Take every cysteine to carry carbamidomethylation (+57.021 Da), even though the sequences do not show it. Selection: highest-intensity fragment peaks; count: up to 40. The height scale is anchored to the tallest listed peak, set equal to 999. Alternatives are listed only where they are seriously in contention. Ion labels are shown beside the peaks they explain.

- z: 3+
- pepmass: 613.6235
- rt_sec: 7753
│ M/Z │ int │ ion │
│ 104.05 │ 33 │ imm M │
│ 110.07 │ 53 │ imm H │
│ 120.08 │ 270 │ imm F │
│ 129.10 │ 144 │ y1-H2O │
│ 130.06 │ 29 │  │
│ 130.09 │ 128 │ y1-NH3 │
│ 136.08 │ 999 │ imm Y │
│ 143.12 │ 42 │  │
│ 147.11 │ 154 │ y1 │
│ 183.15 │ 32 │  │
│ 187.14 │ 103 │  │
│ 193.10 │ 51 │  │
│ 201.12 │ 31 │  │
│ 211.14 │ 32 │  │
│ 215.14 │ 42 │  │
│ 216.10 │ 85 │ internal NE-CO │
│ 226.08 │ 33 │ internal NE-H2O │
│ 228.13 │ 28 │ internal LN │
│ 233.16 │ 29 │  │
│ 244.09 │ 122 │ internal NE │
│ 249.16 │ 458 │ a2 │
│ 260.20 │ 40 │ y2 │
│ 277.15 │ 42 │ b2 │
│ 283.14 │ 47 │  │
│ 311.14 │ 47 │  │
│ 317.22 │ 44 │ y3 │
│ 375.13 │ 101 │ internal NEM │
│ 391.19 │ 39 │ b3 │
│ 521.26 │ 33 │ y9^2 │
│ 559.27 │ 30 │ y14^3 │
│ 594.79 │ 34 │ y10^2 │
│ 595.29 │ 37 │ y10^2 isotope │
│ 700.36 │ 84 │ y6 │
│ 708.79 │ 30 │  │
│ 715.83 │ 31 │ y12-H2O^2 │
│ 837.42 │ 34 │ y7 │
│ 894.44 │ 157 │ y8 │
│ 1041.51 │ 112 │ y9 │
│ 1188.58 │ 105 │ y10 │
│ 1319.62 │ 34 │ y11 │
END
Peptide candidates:
1. YLNEMFFGHGYYGIK (confidence 99%)
Modified residues: none
Chemical formula: C89H119N19O22S
Mass error: -0.6 ppm
Backbone bonds with an ion: 12 of 14
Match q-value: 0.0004
Precursor neutral mass: 1837.849 Da

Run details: Sample conditions: organism: microbial mat metagenome (Epsilon- and Gammaproteobacteria); material: filamentous microbial biofilm; setting: shallow-water marine gas vent, about 3 m depth; extract: total protein, Laemmli buffer and urea, in-gel trypsin digest; method: label-free nanoLC-MS/MS, C18, Q Exactive HF, data-dependent acquisition. Digested with trypsin.